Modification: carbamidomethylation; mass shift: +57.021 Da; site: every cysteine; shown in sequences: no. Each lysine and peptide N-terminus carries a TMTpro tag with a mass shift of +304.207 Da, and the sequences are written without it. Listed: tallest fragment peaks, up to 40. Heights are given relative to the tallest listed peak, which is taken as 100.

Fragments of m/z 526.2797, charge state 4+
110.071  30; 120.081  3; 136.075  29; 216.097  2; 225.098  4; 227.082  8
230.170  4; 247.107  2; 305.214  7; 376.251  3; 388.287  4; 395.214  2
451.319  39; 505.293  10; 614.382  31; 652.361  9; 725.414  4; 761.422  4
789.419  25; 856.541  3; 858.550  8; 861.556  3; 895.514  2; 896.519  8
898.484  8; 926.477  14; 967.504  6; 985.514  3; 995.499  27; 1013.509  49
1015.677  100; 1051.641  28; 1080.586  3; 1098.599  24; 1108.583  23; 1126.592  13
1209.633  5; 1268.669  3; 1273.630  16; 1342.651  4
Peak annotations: y_1 (451.319); y_2 (614.382); b_1 (376.251); b_2 (505.293); b_3 (652.361); b_4 (789.419); b_4^2+ (395.214); b_5 (926.477); b_6 (1013.509); b_7 (1126.592); b_8 (1273.630); y_3-NH3 (725.414); b_6-H2O (995.499); b_7-H2O (1108.583); b_8-CH4SO (1209.633); b_9-H2O (1342.651); a_4 (761.422); a_5 (898.484); a_6 (985.514); a_7 (1098.599); internal SQ (216.097); internal HS (225.098); imm(H) (110.071); imm(F) (120.081); imm(Y) (136.075); cleaved tag (305.214)
Putative peptide: AEFHHSIM[Oxidation]SQYK, high
Formula: C82[13C]14H146N20[15N]4O26S | Bonds covered: 10 of 11 | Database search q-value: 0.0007 | Protein: Desmoglein-1 (DSG1, Q02413) | Protein's organism: Homo sapiens | Precursor neutral mass: 2101.090 Da | Stretches of unproven order: S9-Q10

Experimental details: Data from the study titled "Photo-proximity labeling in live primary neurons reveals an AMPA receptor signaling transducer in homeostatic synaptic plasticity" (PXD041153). The sample originates from Rattus norvegicus. Photo-proximity labeling with antibody-conjugated flavin photocatalysts was used in live primary rat neurons to biotinylate and recover proteins near the GluA1 subunit of AMPA receptors. Enriched proteins were quantified by TMT multiplexed proteomics to find interactors, leading to a calcium sensor involved in homeostatic plasticity. Experimental condition: material: primary neurons. The peptides come from proteins digested with trypsin. The spectra were recorded on Orbitrap Exploris 480. Fragment peaks have been charge-reduced to 1+ wherever their charge could be determined.